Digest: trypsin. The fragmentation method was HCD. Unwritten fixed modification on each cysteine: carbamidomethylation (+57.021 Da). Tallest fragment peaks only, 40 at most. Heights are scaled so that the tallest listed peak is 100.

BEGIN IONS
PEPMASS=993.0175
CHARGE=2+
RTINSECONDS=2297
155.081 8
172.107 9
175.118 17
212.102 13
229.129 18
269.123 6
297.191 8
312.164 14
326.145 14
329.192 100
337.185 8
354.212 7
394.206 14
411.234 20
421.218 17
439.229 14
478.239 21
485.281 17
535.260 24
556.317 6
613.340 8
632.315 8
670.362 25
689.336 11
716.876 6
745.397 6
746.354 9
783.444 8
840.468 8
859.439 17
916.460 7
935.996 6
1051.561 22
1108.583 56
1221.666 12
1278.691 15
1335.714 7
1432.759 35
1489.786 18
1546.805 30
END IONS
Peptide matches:
1. GGPGGLGGPGGLGGPGGLGGAGVPGR | 99%
Modified residues: none; Theoretical neutral mass: 1984.0239 Da; Precursor error: -1.7 ppm; Neutral mass: 1984.020 Da; Cleavage: one end was not made by the enzyme
Assignments:
| m/z | ion |
|---|---|
| 155.081 | internal GP |
| 175.118 | y1 |
| 212.102 | b3 |
| 269.123 | b4 |
| 312.164 | y3-NH3 |
| 326.145 | b5 |
| 329.192 | y3 |
| 411.234 | y4-NH3 |
| 421.218 | b6-H2O |
| 439.229 | b6 |
| 478.239 | b7-H2O |
| 485.281 | y5 |
| 535.260 | b8-H2O |
| 556.317 | y6 |
| 613.340 | y7 |
| 632.315 | b9-H2O |
| 670.362 | y8 |
| 689.336 | b10-H2O |
| 745.397 | y19++ |
| 746.354 | b11-H2O |
| 783.444 | y9 |
| 840.468 | y10 |
| 859.439 | b12-H2O |
| 916.460 | b13-H2O |
| 935.996 | y24++ |
| 1051.561 | y13 |
| 1108.583 | y14 |
| 1221.666 | y15 |
| 1278.691 | y16 |
| 1335.714 | y17 |
| 1432.759 | y18 |
| 1489.786 | y19 |
| 1546.805 | y20 |